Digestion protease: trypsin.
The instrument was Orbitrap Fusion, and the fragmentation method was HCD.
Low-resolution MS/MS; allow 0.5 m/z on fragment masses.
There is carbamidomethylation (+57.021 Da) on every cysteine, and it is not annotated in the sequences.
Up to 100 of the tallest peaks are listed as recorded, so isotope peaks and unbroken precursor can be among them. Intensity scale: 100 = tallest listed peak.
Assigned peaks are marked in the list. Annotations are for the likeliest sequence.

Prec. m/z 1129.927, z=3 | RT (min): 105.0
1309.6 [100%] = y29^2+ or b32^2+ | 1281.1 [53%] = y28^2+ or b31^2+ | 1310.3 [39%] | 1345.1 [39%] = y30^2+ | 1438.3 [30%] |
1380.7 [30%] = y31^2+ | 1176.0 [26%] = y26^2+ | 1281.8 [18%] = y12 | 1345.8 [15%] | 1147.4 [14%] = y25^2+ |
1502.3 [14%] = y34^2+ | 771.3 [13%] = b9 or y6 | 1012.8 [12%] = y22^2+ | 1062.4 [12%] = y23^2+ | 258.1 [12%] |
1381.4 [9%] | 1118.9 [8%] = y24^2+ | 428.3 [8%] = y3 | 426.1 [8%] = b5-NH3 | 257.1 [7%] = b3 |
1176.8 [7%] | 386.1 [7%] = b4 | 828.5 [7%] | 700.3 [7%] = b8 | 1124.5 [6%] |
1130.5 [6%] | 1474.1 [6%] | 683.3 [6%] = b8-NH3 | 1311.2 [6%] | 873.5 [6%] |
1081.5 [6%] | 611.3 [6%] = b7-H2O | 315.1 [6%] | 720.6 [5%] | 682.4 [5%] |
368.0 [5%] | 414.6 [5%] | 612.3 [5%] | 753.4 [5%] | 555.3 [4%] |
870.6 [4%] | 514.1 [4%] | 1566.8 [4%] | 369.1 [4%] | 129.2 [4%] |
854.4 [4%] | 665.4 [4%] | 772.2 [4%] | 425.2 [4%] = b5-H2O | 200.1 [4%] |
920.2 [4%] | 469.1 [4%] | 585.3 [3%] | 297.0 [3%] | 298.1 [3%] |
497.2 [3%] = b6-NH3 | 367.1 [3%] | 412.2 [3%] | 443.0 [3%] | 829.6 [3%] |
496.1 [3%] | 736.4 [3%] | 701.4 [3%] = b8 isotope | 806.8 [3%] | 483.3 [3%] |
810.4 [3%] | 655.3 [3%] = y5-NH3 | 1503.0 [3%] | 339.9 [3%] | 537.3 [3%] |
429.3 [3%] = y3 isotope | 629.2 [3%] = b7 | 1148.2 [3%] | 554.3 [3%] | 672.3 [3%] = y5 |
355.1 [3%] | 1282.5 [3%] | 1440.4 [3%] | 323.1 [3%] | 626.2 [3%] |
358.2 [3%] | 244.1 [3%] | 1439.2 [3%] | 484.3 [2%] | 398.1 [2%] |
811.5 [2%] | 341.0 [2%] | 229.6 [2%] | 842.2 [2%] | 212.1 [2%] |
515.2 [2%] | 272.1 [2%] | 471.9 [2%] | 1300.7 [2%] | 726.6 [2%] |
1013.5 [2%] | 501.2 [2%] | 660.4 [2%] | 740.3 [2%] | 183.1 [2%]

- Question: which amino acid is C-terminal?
  R, that is, arginine.

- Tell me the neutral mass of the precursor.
  3386.759 Da, calculated as (m/z − 1.00728) × 3.

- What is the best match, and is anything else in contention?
  1. GAQEGADAAGPIGGIVGGAVGAATGTIGGILGVEDRPR [0.99]